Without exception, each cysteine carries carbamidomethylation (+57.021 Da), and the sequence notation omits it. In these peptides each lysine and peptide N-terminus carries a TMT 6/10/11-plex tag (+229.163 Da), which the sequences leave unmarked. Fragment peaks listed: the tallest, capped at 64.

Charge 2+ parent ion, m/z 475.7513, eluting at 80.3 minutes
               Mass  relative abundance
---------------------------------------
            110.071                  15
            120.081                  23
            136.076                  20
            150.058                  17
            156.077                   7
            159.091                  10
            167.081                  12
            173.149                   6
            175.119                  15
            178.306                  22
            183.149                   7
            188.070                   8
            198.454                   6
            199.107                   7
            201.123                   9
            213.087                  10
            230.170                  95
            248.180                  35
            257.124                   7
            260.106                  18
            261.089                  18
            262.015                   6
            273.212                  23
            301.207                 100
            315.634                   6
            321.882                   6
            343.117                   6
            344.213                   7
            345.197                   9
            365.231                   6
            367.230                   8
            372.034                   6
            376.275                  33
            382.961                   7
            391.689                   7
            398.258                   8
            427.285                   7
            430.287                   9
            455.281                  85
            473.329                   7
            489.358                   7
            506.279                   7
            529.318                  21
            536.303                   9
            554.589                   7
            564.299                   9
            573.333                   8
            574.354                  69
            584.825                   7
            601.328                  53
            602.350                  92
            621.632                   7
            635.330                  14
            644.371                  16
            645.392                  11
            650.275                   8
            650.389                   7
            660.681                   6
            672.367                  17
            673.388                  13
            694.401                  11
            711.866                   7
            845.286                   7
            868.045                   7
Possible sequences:
1) APGFAQM - 98%
Mods: only the fixed ones; Formula: C40[13C]4H68N9[15N]O11S; Calculated mass: 949.4894 Da; Precursor error: -1.5 ppm; Intensity explained: 51%; Bond coverage: 6 of 6; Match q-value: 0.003; Neutral mass: 949.488 Da; Order not shown by the fragments: none
Assignments: Imm-F 120.081; y1 150.058; tag ion 230.170; y2-H2O 260.106; y2-NH3 261.089; a1 273.212; b1 301.207; b2 398.258; a3 427.285; b3 455.281; a4 574.354; b4 602.350; a5 645.392; b5 673.388

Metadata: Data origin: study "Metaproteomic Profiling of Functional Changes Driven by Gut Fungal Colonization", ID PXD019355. The sample comes from Mus musculus. Sample details: material: jejunal tissue. Digestion enzyme: trypsin. Peptides were fragmented with HCD and the spectra were recorded on Orbitrap Fusion Lumos.